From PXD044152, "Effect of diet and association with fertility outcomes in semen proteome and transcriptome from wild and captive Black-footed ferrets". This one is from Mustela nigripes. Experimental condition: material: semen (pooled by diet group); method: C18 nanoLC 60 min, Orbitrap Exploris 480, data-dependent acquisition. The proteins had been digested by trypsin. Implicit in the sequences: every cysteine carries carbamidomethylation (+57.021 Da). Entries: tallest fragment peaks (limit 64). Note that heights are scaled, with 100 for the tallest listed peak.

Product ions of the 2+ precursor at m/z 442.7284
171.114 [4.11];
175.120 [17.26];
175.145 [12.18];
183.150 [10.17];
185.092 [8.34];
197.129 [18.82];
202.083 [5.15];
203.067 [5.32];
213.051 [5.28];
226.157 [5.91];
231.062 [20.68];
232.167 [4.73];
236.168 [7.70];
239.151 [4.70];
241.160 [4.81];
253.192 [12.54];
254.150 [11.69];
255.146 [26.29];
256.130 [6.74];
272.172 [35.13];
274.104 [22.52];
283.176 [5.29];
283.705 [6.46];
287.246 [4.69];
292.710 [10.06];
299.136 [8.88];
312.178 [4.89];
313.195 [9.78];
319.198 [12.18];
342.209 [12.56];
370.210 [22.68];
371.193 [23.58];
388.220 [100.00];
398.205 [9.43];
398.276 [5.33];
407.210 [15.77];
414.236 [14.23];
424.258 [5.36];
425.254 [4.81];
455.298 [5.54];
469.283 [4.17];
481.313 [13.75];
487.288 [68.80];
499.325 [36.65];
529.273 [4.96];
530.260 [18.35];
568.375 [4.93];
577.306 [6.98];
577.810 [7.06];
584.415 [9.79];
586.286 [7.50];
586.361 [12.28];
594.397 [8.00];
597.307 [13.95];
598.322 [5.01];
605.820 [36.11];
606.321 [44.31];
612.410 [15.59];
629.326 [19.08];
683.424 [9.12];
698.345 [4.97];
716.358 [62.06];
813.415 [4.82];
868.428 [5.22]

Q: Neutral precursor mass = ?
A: Result 883.442 Da; calc: (m/z − 1.00728) × 2.

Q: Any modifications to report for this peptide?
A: No modification to report.

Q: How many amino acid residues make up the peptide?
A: Peptide length = 8 residues.

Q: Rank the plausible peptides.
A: APSVEEPR, almost certain, 99%

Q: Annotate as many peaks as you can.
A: {"175.120": "y1", "272.172": "y2", "530.260": "y4", "629.326": "y5", "716.358": "y6", "813.415": "y7", "407.210": "y7(2+)", "256.130": "b3", "255.146": "y2-17", "698.345": "y6-18", "398.205": "y7-18(2+)"}

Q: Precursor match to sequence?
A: The calculated m/z equals 442.7272; accordingly, the error equals +2.6 ppm.